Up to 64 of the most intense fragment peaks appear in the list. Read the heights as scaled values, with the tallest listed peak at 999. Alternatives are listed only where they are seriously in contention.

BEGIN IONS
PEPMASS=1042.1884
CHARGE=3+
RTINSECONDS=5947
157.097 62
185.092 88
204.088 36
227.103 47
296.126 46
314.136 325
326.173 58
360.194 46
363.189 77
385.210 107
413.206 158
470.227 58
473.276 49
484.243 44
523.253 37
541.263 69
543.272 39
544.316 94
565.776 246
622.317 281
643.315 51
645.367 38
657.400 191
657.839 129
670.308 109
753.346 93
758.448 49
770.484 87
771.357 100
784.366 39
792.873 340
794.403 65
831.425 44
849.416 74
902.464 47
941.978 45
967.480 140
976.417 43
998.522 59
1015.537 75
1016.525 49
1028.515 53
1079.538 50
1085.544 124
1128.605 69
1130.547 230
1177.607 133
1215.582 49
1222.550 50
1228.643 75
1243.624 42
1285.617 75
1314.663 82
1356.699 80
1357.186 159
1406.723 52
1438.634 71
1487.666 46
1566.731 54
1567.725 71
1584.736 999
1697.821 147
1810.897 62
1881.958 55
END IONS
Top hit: SPEVGAETPVYLALLPSDAEGPHGQFVTDK, probability 80% or PSEVGAETPVYLALLPSDAEGPHGQFVTDK, probability 15%
Measured neutral mass: 3123.543 Da
Labelled peaks (first sequence):
363.189: y3
794.403: y7
1028.515: y9
1085.544: y10
543.272: y10^2
1285.617: y12
643.315: y12^2
1487.666: y14
1584.736: y15
792.873: y15^2
1697.821: y16
849.416: y16^2
1810.897: y17
1881.958: y18
1079.538: y20^2
1177.607: y22^2
1356.699: y26^2
185.092: b2
314.136: b3
413.206: b4
470.227: b5
541.263: b6
670.308: b7
771.357: b8
967.480: b10
1130.547: b11
1243.624: b12
1314.663: b13
360.194: y6-H2O^2
1566.731: y15-H2O
1567.725: y15-NH3
784.366: y15-NH3^2
296.126: b3-H2O
523.253: b6-H2O
753.346: b8-H2O
157.097: a2
385.210: a4
227.103: internal PE
326.173: internal PEV
473.276: internal PVYL
544.316: internal PVYLA
657.400: internal PVYLAL

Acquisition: Origin (species): Sus scrofa. Experimental condition: material: vocal fold; treatment: decellularized. Proteolysis was carried out with trypsin. The experiment used Orbitrap Fusion as its mass spectrometer.